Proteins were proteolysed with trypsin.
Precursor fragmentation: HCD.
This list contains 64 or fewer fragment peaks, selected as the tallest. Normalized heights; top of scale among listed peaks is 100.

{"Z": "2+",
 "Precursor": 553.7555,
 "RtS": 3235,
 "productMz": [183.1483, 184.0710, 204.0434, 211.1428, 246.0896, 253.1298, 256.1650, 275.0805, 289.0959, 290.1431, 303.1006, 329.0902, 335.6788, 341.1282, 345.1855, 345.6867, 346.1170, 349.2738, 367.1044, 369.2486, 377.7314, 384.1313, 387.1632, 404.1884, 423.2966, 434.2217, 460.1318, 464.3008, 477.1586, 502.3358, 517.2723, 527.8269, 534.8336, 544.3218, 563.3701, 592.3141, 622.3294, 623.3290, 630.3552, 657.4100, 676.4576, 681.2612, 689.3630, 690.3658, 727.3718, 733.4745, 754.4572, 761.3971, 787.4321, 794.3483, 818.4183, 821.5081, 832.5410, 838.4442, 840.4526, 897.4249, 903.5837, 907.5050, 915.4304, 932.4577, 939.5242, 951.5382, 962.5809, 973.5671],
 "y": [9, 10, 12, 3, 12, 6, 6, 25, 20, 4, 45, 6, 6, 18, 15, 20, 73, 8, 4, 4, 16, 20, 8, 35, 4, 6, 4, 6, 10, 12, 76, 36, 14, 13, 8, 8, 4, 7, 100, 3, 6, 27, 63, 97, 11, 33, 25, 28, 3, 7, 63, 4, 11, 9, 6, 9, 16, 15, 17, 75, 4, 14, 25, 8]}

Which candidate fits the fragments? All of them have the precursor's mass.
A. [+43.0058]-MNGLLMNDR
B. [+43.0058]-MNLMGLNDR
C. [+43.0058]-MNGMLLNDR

C; [+43.0058]-MNGMLLNDR.

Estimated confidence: very high, 99%
Peak assignments:
630.3552: y5
517.2723: y4
932.4577: y8
346.1170: b3
818.4183: y7
404.1884: y3
761.3971: y6
289.0959: b2
915.4304: y8-17
477.1586: b4
387.1632: y3-17
329.0902: b3-17
460.1318: b4-17
290.1431: y2